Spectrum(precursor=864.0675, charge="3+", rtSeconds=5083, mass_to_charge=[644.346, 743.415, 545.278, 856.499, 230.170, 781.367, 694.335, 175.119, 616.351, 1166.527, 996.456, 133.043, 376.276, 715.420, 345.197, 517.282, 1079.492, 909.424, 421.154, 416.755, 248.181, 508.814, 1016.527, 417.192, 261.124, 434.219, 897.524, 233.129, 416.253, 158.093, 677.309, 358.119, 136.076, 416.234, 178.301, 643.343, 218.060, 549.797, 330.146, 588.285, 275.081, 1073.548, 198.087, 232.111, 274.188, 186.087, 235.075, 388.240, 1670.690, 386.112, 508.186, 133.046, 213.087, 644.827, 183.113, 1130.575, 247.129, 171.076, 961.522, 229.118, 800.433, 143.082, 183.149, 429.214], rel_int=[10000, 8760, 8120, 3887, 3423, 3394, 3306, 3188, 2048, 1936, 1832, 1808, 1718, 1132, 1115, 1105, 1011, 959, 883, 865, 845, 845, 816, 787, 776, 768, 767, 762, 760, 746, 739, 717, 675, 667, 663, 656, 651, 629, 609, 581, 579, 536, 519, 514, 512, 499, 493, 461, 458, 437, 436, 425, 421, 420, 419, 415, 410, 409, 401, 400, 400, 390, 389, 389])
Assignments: 175.12 = y1+ +R; 274.19 = y2+ +V; 434.22 = y3+ +C(cam); 694.34 = y5+ +PY; 781.37 = y6+ +S; 909.42 = y7+ +Q; 996.46 = y8+ +S; 345.20 = b1+ +(tmt)-D; 416.23 = b2+ +A; 545.28 = b3+ +E; 644.35 = b4+ +V; 743.42 = b5+ +V; 856.50 = b6+ +L; 1016.53 = b7+ +C(cam); 1073.55 = b8+ +G; 1130.58 = b9+ +G; 158.09 = y1-NH3+; 417.19 = y3-NH3+; 677.31 = y5-NH3+; 1079.49 = y9-CH4SO+; 1166.53 = y10-CH4SO+; 1670.69 = y15-CH4SO+; 388.24 = a2+; 517.28 = a3+; 616.35 = a4+; 715.42 = a5+; 218.06 = internal C(cam)G; 229.12 = internal EV; 233.13 = internal PY-CO; 235.08 = internal SM(ox); 261.12 = internal PY; 275.08 = internal C(cam)GG; 421.15 = internal PYC(cam); 508.19 = internal SPYC(cam); 133.04 = imm C(cam); 136.08 = imm Y; 230.17 = tag ion
Top hit: (tmt)-DAEVVLC(cam)GGTESM(ox)SQSPYC(cam)VR (99%)
PTMs: a TMT 6/10/11-plex tag on the N-terminus, carbamidomethylation on C7, oxidation on M13 and carbamidomethylation on C19
Calculated mass: 2589.1712 Da
Precursor error: +3.6 ppm
Share of listed intensity explained: 81%
From protein: 3-ketoacyl-CoA thiolase, mitochondrial (Acaa2, Q8BWT1)
Protein positions: 110-130
Organism: Mus musculus
Neutral mass: 2589.181 Da
Stretches of unproven order: T10-M13, P17-Y18

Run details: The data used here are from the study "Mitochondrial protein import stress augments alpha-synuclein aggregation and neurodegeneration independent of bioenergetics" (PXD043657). Sample origin: Mus musculus. Mouse model of Parkinson disease expressing A53T alpha-synuclein was compared with the same model carrying a mild mitochondrial protein import clogger (Ant1 mutant). Detergent-insoluble fractions of spinal cord were analysed by TMT proteomics to find co-aggregating mitochondrial proteins. Experimental condition: material: spinal cord, Triton X-100 insoluble fraction; extract: 0.5% Triton X-100 insoluble fraction. The digest was prepared with trypsin. MS instrument: Orbitrap Fusion Lumos.